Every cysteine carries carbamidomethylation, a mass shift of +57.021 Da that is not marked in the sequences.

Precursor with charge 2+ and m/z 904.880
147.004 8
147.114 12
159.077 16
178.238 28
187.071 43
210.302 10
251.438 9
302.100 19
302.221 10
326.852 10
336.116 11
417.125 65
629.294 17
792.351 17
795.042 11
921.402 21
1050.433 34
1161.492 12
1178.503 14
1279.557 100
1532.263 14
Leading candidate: N(deam)ADDITQEEYGDFYK
Conf.: 98%
Theoretical neutral mass: 1807.7425 Da
Share of listed intensity explained: 77%
Ions assigned: 147.114 y1, 159.077 a2, 187.071 b2, 302.100 b3, 417.125 b4, 629.294 y5, 792.351 y6, 921.402 y7, 1050.433 y8, 1161.492 y9-NH3, 1178.503 y9, 1279.557 y10

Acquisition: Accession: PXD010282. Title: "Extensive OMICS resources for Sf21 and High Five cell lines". Species listed for the study: Spodoptera frugiperda and Trichoplusia ni. The enzyme used for digestion was trypsin. These are deconvoluted peaks, so an ion of higher charge, the precursor included, can appear at its 1+ m/z.